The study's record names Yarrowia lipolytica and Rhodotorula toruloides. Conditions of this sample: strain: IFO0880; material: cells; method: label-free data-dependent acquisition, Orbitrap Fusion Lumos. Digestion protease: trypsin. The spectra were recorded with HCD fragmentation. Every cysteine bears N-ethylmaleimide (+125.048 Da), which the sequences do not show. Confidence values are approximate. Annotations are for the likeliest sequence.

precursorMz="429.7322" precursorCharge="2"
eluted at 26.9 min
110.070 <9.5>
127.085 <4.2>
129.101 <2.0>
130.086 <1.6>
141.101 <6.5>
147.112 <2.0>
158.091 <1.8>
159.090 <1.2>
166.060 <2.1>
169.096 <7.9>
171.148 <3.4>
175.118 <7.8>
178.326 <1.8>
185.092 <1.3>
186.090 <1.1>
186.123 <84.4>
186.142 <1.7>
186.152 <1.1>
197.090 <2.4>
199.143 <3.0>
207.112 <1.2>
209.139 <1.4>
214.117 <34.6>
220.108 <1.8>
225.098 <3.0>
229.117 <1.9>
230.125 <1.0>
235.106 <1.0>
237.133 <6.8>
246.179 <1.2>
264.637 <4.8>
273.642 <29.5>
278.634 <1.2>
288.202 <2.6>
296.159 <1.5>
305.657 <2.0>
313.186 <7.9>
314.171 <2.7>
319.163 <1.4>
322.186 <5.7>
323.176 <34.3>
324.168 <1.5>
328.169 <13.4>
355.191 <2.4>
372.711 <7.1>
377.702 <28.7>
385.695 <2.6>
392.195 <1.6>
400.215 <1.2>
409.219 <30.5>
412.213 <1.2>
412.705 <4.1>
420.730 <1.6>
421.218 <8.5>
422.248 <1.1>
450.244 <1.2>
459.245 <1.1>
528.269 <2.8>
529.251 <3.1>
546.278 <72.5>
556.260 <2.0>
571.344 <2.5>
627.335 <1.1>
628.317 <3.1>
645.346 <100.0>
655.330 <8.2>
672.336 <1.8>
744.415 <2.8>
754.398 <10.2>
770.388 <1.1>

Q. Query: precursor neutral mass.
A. The calculation (m/z − 1.00728) × 2 returns 857.450 Da.

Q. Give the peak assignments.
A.
110.070 → imm(H)
158.091 → y1-NH3
171.148 → internal VV-CO
175.118 → y1
186.123 → a2
197.090 → b2-NH3
199.143 → internal VV
207.112 → internal SF-CO
209.139 → internal VH-CO
214.117 → b2
225.098 → internal HS
235.106 → internal SF
237.133 → internal VH
264.637 → y4-H2O++
273.642 → y4++
296.159 → b3-NH3
313.186 → b3
314.171 → y5-H2O++
322.186 → y2
323.176 → y5++
324.168 → internal VHS
372.711 → y6++
392.195 → y3-NH3
409.219 → y3
420.730 → prec-H2O++
421.218 → prec-NH3++
422.248 → a4
450.244 → b4
528.269 → y4-H2O
529.251 → y4-NH3
546.278 → y4
627.335 → y5-H2O
628.317 → y5-NH3
645.346 → y5
744.415 → y6

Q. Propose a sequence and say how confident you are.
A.
1) NVVHSFR (0.99)

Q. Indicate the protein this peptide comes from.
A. Translationally-controlled tumor protein homolog (YALI0E27071g, Q6C4G1, Yarrowia lipolytica), residues 66 to 72; it is shared, with other genes numbering 3.

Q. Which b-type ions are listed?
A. b2, b3 and b4.

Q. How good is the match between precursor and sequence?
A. Referenced to the computed m/z of 429.7327, the error is -1.1 ppm.

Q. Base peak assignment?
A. The annotation at m/z 645.346 is y5, which stands for the last 5 residues (VHSFR), charge 1+.